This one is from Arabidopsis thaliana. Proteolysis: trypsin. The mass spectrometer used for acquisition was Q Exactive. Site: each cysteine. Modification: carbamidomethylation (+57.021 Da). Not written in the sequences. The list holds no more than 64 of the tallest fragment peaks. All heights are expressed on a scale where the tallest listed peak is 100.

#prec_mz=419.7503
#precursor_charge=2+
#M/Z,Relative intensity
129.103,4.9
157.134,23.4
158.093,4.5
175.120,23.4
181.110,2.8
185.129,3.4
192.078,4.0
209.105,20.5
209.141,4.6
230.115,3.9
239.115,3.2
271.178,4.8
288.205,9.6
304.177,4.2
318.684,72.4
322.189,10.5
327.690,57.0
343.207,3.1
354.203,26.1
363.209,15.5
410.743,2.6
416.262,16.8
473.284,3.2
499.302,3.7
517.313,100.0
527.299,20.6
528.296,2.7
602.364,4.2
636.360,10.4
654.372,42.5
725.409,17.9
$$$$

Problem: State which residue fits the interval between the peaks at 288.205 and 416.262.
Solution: The gap is 128.057, which matches glutamine (Q), residue mass 128.059.

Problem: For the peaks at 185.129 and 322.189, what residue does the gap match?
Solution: The gap amounts to 137.060; the matching residue is histidine (H) at residue mass 137.059.

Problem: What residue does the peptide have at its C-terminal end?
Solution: That is arginine (R).

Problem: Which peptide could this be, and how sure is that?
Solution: LAHTQIR
Match confidence: 0.99

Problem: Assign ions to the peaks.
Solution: a2 (157.134); y1-NH3 (158.093); y1 (175.120); AH-CO internal (181.110); b2 (185.129); AH internal (209.105); TQ internal (230.115); HT internal (239.115); y2-NH3 (271.178); y2 (288.205); b3-H2O (304.177); y5-H2O^2+ (318.684); b3 (322.189); y5^2+ (327.690); y6-H2O^2+ (354.203); y6^2+ (363.209); p-H2O^2+ (410.743); y3 (416.262); y4-H2O (499.302); y4 (517.313); y5-H2O (636.360); y5 (654.372); y6 (725.409)